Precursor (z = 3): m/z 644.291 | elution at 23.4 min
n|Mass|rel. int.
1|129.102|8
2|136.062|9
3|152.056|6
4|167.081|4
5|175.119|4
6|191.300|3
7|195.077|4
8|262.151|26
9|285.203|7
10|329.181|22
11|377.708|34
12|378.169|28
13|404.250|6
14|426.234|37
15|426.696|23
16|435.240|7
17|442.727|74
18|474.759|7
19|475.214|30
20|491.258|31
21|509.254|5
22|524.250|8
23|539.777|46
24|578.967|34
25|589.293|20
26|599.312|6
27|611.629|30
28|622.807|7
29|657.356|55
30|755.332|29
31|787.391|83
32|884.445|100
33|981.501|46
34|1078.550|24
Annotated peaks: 175.119 (y1 +R), 262.151 (y2 +S), 589.293 (y5 +PTE), 787.391 (y7 +PT), 884.445 (y8 +P), 442.727 (y8++), 981.501 (y9 +P), 491.258 (y9++), 1078.550 (y10 +P), 539.777 (y10++), 285.203 (b2 +RK), 475.214 (y4-NH3), 404.250 (b3-H2O), 755.332 (b6-H3PO4), 378.169 (b6-H3PO4++), 426.696 (b7-H3PO4++), 622.807 (b11-H3PO4++), 611.629 (prec-H3PO4+++)
ID: RKHS[Phospho]PS[Phospho]PPPPTPTESR
Probability correct: 0.99
PTMs: phosphorylation on S4 and phosphorylation on S6
Formula: C76H125N25O30P2
Calculated mass: 1929.8499 Da
Bond coverage: 8 of 15
Neutral mass: 1929.851 Da
Residues whose order the peaks leave open: R1-K2, H3-S6, P10-T11, P12-E14

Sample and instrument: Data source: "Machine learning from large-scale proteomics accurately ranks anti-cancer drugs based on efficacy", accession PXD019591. Sample organism: Homo sapiens. Sample conditions: material: cancer cell line. The proteins underwent trypsin digestion. Mass spectrometer used: Q Exactive Plus.